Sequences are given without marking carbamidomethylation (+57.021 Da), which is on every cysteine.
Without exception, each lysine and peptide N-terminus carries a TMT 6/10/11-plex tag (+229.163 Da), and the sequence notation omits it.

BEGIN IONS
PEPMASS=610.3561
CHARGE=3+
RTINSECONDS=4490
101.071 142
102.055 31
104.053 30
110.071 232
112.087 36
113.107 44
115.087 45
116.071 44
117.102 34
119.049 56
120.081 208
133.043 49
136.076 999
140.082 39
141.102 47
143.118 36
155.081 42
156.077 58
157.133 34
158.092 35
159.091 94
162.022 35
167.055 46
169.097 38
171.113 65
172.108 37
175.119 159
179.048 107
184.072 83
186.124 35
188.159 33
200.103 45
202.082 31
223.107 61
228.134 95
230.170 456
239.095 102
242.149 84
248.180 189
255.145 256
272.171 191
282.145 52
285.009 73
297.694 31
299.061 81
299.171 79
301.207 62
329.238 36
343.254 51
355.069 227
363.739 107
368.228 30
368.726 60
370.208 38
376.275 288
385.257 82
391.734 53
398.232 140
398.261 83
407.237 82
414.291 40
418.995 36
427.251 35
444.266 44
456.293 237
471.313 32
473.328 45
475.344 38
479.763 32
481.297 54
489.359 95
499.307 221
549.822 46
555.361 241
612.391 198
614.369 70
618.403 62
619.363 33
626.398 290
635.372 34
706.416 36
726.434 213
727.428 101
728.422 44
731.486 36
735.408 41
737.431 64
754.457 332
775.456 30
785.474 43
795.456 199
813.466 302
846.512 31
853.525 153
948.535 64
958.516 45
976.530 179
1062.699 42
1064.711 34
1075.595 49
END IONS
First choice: PATLNSYVQAVALPR, 98%
Modified residues: only the fixed ones | Molecular formula: C80[13C]4H138N21[15N]O23 | Intensity explained: 59% | Cleavages seen: 13 of 14 | Precursor neutral mass: 1828.046 Da | Order not shown by the fragments: P1-A2
Peak assignments: 101.071 = immonium Q, 112.087 = immonium R-NH3, 136.076 = immonium Y, 143.118 = int. AV-CO, 158.092 = y1-NH3+, 171.113 = int. AV, 172.108 = int. QA-CO, 175.119 = y1+, 184.072 = int. NS-H2O, 200.103 = int. QA, 202.082 = int. NS, 228.134 = int. LN, 230.170 = whole tag, 242.149 = int. AVA, 255.145 = y2-NH3+, 272.171 = y2+, 299.171 = int. VQA, 368.228 = y3-NH3+, 370.208 = int. QAVA, 385.257 = y3+, 398.261 = b2+, 456.293 = y4+, 471.313 = a3+, 481.297 = b3-H2O+, 499.307 = b3+, 555.361 = y5+, 612.391 = b4+, 626.398 = y6+, 726.434 = b5+, 737.431 = y7-NH3+, 754.457 = y7+, 785.474 = a6+, 795.456 = b6-H2O+, 813.466 = b6+, 853.525 = y8+, 948.535 = a7+, 958.516 = b7-H2O+, 976.530 = b7+, 1075.595 = b8+

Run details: Origin (species): Oreochromis niloticus niloticus. The protein sample was treated with trypsin for digestion. Spectra were recorded on Q Exactive using HCD fragmentation.